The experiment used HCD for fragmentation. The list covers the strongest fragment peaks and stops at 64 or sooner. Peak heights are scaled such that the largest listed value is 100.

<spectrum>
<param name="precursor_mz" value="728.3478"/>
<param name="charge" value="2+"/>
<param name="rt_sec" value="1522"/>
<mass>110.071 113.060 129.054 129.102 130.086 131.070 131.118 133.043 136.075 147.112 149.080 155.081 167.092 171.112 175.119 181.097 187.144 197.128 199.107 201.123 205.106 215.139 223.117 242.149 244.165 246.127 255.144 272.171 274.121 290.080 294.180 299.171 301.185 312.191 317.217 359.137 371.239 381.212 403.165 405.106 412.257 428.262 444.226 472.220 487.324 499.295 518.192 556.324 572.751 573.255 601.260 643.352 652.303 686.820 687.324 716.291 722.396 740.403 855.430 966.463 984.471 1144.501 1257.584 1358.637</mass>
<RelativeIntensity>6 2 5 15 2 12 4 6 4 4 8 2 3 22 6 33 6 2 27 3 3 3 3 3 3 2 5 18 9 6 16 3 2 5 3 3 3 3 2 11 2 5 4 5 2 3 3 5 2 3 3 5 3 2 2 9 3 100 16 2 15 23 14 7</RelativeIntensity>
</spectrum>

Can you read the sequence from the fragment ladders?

The 2+ precursor ion, m/z 728.3478, has neutral mass 1454.681 Da.

y fragments, read from the C-terminus, starting with one water and one proton (19.018):
y1 175.119: +156.101 = R
y2 272.171: +97.052 = P
y3 371.239: +99.068 = V
y4 428.262: +57.023 = G
y5 499.295: +71.033 = A
y6 556.324: +57.029 = G
y7 643.352: +87.028 = S
y8 740.403: +97.051 = P
y9 855.430: +115.027 = D
y10 984.471: +129.041 = E
y11 1144.501: +160.030 = C(+57.02)
y12 1257.584: +113.083 = L/I
y13 1358.637: +101.053 = T
Going from the last y ion to the whole peptide (MH+): 97.05 = P

b-ion ladder, read starting at the N-terminus, from a single proton (1.007):
b2 199.107: +198.100 = possibly P + T
b3 312.191: +113.084 = L/I
b4 472.220: +160.029 = C(+57.02)
b5 601.260: +129.040 = E
b6 716.291: +115.031 = D

PTLC[Carbamidomethyl]EDPSGAGVPR is the matched peptide, and its calculated mass is 1454.682 Da. These steps cannot tell L from I.

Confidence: 99%
Explained peaks:
- 133.04: immonium C(cam)
- 171.11: a2
- 175.12: y1
- 181.10: b2-H2O
- 187.14: int(TL-CO)
- 197.13: int(VP)
- 199.11: b2
- 215.14: int(TL)
- 246.13: int(LC[Carbamidomethyl]-CO)
- 255.14: y2-NH3
- 272.17: y2
- 274.12: int(LC[Carbamidomethyl])
- 290.08: int(C[Carbamidomethyl]E)
- 294.18: b3-H2O
- 312.19: b3
- 371.24: y3
- 403.17: int(LC[Carbamidomethyl]E)
- 405.11: int(C[Carbamidomethyl]ED)
- 428.26: y4
- 444.23: a4
- 472.22: b4
- 499.30: y5
- 518.19: int(LC[Carbamidomethyl]ED)
- 556.32: y6
- 572.75: y11++
- 573.26: y11++ isotope
- 601.26: b5
- 643.35: y7
- 716.29: b6
- 722.40: y8-H2O
- 740.40: y8
- 855.43: y9
- 966.46: y10-H2O
- 984.47: y10
- 1144.50: y11
- 1257.58: y12
- 1358.64: y13